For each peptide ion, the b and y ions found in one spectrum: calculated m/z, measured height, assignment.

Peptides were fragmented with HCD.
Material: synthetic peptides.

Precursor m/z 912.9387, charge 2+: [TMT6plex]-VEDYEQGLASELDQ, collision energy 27
147.076	572	y1
262.103	864	y2
375.187	551	y3
504.230	114	y4
573.308	146	b3
591.262	333	y5
662.299	146	y6
736.371	208	b4
865.414	375	b5
993.473	583	b6
1050.494	739	b7
1163.578	999	b8
1234.615	832	b9
1321.647	250	b10
1450.690	655	b11
1563.774	239	b12
1678.801	156	b13

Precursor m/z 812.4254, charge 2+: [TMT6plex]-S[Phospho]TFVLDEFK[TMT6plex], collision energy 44
376.276	999	y1
397.169	210	b1
523.344	709	y2
645.285	50	b3
652.387	629	y3
744.353	50	b4
767.414	310	y4
880.498	270	y5
979.566	100	y6
1126.635	40	y7
1227.682	40	y8

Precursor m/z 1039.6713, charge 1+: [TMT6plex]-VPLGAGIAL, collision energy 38
203.139	30	y2
329.239	999	b1
426.291	90	b2
539.375	70	b3
596.397	90	b4
667.434	50	b5
711.440	30	y8
724.456	120	b6
837.540	30	b7
908.577	10	b8

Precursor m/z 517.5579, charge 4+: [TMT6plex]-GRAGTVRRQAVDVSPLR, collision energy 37
175.119	588	y1
222.150	59	b2^2+
361.895	88	b8^3+
385.256	103	y3
404.581	44	b9^3+
461.283	59	b11^3+
464.288	44	b7^2+
472.288	118	y4
499.625	999	b12^3+
518.634	29	y14^3+
532.648	44	b13^3+
561.659	162	b14^3+
570.828	118	y10^2+
571.356	573	y5
594.010	88	b15^3+
594.347	118	y16^3+
631.704	264	b16^3+
686.383	103	y6
698.413	15	y12^2+
748.934	15	b12^2+
785.452	29	y7
812.966	15	y15^2+
856.489	29	y8
984.547	29	y9

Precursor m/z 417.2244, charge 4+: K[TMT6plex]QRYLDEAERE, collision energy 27
148.060	100	y1
252.624	60	y4^2+
304.162	250	y2
321.716	160	b3^2+
345.205	190	b6^3+
388.219	50	b7^3+
403.248	190	b4^2+
433.204	619	y3
459.790	240	b5^2+
504.241	470	y4
517.303	999	b6^2+
581.825	679	b7^2+
617.343	40	b8^2+
633.284	90	y5

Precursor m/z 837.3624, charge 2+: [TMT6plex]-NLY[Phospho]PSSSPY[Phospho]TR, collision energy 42
175.119	490	y1
276.167	230	y2
344.213	999	b1
457.297	679	b2
616.249	340	y4
700.327	440	b3
703.281	130	y5
790.313	110	y6
797.380	260	b4
877.345	90	y7
974.398	340	y8

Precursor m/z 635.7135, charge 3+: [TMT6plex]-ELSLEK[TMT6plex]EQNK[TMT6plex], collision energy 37
359.213	841	b1
376.276	999	y1
472.297	368	b2
490.319	263	y2
552.843	421	y5^2+
559.329	473	b3
579.860	315	b6^2+
617.364	315	y6^2+
618.377	421	y3
644.382	368	b7^2+
672.413	210	b4
673.906	210	y7^2+
708.411	315	b8^2+
717.422	526	y8^2+
747.420	315	y4
765.432	315	b9^2+
773.964	789	y9^2+
801.456	473	b5

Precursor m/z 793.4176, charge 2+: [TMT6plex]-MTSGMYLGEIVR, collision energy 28
175.119	999	y1
274.187	110	y2
361.211	969	b1
387.271	669	y3
462.258	360	b2
549.290	180	b3
573.336	160	y5
606.312	130	b4
686.420	150	y6
737.352	350	b5
849.483	220	y7
900.416	400	b6
980.523	60	y8
1013.500	280	b7
1070.521	120	b8
1124.577	320	y10
1199.564	669	b9
1225.625	739	y11
1312.648	220	b10
1411.716	330	b11

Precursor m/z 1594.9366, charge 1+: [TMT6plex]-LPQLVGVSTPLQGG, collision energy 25
343.254	130	b1
471.256	160	y5
568.366	100	b3
572.304	40	y6
681.450	200	b4
780.518	799	b5
815.426	80	y9
837.540	200	b6
914.494	60	y10
936.608	819	b7
1023.640	360	b8
1124.688	999	b9
1252.690	799	y13
1334.824	160	b11
1462.883	350	b12
1519.905	80	b13

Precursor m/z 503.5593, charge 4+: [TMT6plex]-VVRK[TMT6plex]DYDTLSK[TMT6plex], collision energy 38
232.158	20	y2^2+
329.239	100	b1
352.903	839	b5^3+
376.276	260	y1
407.257	60	b6^3+
445.599	999	b7^3+
463.308	450	y2
479.282	60	b8^3+
516.977	20	b9^3+
528.850	50	b5^2+
545.987	20	b10^3+
576.392	100	y3
610.382	20	b6^2+
667.895	70	b7^2+
677.440	330	y4
792.466	30	y5
955.530	140	y6

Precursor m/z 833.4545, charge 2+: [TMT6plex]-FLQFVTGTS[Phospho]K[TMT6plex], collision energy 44
376.276	340	y1
377.239	999	b1
490.323	599	b2
618.381	819	b3
765.450	410	b4
864.518	160	b5
965.566	60	b6

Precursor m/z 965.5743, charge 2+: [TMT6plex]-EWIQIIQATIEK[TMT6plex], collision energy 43
359.213	999	b1
376.276	480	y1
505.318	230	y2
545.292	779	b2
618.402	100	y3
658.376	490	b3
719.450	140	y4
786.435	709	b4
790.487	140	y5
899.519	300	b5
918.546	90	y6
1012.603	90	b6
1031.630	90	y7
1144.714	70	y8

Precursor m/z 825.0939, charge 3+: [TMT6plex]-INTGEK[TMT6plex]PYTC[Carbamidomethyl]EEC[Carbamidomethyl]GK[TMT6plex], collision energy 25
343.254	519	b1
376.276	150	y1
433.297	200	y2
457.297	160	b2
551.337	999	b6^2+
558.345	100	b3
593.328	430	y3
615.366	80	b4
681.395	400	b8^2+
686.807	160	y9^2+
722.370	420	y4
731.919	360	b9^2+
744.409	430	b5
811.934	230	b10^2+
851.413	150	y5
865.436	769	y10^2+
876.456	589	b11^2+
940.977	659	b12^2+
958.468	330	y12^2+
1008.992	280	y13^2+
1011.444	230	y6
1049.503	150	b14^2+
1066.014	979	y14^2+
1101.667	190	b6
1372.607	440	y9